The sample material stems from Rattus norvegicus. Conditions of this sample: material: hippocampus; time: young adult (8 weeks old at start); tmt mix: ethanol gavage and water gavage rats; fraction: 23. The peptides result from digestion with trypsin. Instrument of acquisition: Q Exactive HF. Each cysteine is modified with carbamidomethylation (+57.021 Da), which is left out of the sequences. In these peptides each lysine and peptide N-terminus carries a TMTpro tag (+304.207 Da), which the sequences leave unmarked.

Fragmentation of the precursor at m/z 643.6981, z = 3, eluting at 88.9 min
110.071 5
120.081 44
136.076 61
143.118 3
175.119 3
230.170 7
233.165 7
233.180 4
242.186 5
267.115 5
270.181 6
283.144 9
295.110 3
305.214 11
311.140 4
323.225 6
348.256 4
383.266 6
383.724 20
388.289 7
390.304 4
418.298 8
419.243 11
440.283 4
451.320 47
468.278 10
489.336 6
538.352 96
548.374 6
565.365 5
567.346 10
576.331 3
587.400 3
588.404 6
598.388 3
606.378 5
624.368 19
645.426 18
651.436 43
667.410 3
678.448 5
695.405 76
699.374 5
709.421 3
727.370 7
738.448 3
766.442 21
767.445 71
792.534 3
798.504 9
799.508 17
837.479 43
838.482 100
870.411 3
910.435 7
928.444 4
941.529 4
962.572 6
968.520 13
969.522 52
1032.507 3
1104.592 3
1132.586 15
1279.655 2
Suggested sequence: YVGAAAMYFISK (prob. 99%)
Mods: only the fixed ones | Chemical formula: C79[13C]14H143N15[15N]4O22S | Error: -0.1 ppm | Intensity explained: 53% | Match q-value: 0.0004 | Precursor neutral mass: 1928.072 Da
Peaks accounted for:
* 120.081 = immonium F
* 136.076 = immonium Y
* 267.115 = int. MY-CO
* 283.144 = int. YF-CO
* 295.110 = int. MY
* 305.214 = intact tag
* 311.140 = int. YF
* 440.283 = a1
* 451.320 = y1
* 468.278 = b1
* 538.352 = y2
* 567.346 = b2
* 624.368 = b3
* 651.436 = y3
* 667.410 = a4
* 695.405 = b4
* 738.448 = a5
* 766.442 = b5
* 798.504 = y4
* 837.479 = b6
* 968.520 = b7